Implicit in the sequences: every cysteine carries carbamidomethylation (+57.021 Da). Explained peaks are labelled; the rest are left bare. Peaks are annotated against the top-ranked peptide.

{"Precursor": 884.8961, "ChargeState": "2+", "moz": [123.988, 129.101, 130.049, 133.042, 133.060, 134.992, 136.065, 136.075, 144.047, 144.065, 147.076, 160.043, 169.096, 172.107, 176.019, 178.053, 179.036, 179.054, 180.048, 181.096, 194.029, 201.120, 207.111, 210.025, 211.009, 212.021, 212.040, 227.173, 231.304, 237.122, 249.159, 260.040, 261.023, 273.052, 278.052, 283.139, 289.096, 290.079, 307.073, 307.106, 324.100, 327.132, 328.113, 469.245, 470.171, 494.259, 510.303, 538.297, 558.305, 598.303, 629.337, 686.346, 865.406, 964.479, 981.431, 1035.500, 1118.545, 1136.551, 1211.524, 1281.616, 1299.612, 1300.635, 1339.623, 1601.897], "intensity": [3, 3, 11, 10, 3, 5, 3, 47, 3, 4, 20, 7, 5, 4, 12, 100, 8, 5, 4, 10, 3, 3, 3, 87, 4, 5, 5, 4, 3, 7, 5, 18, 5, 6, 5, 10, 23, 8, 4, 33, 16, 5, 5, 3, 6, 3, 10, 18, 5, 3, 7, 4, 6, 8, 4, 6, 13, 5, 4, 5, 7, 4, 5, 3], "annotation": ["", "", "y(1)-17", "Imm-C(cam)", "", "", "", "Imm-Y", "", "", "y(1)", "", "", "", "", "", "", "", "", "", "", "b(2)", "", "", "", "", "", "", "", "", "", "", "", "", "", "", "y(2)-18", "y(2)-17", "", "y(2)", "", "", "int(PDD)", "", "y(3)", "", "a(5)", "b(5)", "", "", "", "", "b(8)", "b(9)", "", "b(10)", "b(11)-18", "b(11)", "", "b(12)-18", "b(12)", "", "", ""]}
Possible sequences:
1) ISSLHPDDVATYYCQ, probability 99%
Error: +0.1 ppm
Matched intensity: 37%
Bond coverage: 9 of 14
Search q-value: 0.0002
Neutral mass: 1767.778 Da
Specificity: one end was not made by the enzyme
Residues whose order the peaks leave open: I1-S2, S3-H5, P6-D8

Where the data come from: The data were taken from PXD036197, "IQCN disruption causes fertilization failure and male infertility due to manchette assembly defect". This sample is of Mus musculus origin. Recorded for this sample: strain: C57BL/6J; material: testis; time: 8 weeks of age; extract: calmodulin immunoprecipitation eluate. Digestion of the proteins employed trypsin. Measurements were performed with Q Exactive HF as the instrument. The peak lists were processed by MaxQuant, which moves fragments of known charge to their 1+ m/z.